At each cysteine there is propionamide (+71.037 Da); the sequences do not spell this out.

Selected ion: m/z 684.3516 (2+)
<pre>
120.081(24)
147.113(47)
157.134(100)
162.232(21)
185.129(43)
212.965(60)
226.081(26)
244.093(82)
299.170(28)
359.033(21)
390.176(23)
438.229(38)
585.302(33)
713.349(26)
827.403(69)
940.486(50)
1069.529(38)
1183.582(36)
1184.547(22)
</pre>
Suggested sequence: ALNEINQFYQK 0.99
Bonds covered: 7 of 10
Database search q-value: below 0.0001
Protein: Alpha-S2-casein (CSN1S2, P02663)
Species: Bos taurus
Order taken from the database: A1-L2, N6-Q7, Y9-Q10
Ions assigned: y1 +K = 147.113 | y3 +YQ = 438.229 | y4 +F = 585.302 | y6 +NQ = 827.403 | y7 +I = 940.486 | y8 +E = 1069.529 | y9 +N = 1183.582 | b2 +AL = 185.129 | b3 +N = 299.170 | a2 = 157.134 | internal NE-H2O = 226.081 | internal NE = 244.093 | internal NQF = 390.176 | imm(F) = 120.081

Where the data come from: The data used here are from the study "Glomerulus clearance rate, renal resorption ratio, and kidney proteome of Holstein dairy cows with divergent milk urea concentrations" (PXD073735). The sample analysed here came from Bos taurus. Conditions of this sample: strain: German Holstein; material: kidney cortex and medulla; medium: total mixed ration, 15% crude protein. The protease used was trypsin. Spectrometer: Q Exactive HF.